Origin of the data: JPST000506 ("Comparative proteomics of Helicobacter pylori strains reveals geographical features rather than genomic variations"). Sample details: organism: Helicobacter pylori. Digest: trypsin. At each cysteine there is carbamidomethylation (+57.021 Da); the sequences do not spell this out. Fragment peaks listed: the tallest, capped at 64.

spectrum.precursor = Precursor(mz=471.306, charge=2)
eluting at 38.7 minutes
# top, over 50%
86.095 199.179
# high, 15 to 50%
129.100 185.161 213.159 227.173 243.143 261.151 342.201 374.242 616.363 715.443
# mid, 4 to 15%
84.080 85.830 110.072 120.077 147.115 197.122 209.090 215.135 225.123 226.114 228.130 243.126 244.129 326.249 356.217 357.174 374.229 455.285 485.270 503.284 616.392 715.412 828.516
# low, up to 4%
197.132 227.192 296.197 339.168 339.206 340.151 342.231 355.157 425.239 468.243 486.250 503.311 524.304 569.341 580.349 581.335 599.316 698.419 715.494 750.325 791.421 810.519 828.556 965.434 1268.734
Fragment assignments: 147.115 = y1, 261.151 = y2, 374.242 = y3, 503.284 = y4, 616.363 = y5, 715.443 = y6, 828.516 = y7, 227.173 = b2, 326.249 = b3, 129.100 = y1-18, 244.129 = y2-17, 485.270 = y4-18, 486.250 = y4-17, 243.143 = y4-18^2, 698.419 = y6-17, 810.519 = y7-18, 199.179 = a2, 213.159 = LV internal, 339.168 = ELN-18 internal, 342.201 = VIE internal, 356.217 = IEL internal, 357.174 = ELN internal, 455.285 = LVIE internal, 84.080 = K-17 immonium, 86.095 = L/I immonium
Ranked matches:
1. ILVIELNK [confident, 99%]
Mods: none
Formula: C44H80N10O12
Calculated mass: 940.5957 Da
Explained intensity: 70%
Bonds covered: 7 of 7
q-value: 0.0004
Measured neutral mass: 940.597 Da
Residues the ladder does not order: none